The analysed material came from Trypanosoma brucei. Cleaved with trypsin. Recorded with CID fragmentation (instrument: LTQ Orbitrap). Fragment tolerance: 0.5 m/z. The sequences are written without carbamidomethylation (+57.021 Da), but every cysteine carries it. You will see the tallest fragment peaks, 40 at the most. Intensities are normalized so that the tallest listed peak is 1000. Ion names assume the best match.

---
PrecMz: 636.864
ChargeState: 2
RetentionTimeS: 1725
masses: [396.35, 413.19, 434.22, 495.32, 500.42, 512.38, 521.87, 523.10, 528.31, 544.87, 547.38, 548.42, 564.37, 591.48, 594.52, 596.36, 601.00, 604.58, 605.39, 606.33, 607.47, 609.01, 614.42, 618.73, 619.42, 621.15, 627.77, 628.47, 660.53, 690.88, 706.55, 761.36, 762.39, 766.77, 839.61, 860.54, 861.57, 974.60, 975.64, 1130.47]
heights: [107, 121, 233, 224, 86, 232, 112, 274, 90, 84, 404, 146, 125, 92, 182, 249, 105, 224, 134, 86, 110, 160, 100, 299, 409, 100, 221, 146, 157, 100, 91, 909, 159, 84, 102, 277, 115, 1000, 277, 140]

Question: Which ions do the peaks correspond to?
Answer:
  396.35 b5-NH3
  413.19 b5
  434.22 y4
  495.32 b6-NH3
  512.38 b6
  547.38 y5
  548.42 y5 13C
  596.36 b7-NH3
  627.77 parent-H2O^2+
  660.53 y6
  761.36 y7
  762.39 y7 13C
  839.61 b9
  860.54 y8
  861.57 y8 13C
  974.60 y9
  975.64 y9 13C

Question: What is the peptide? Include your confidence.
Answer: AAGVNVTLIDATK
Assignment confidence: firm, 99%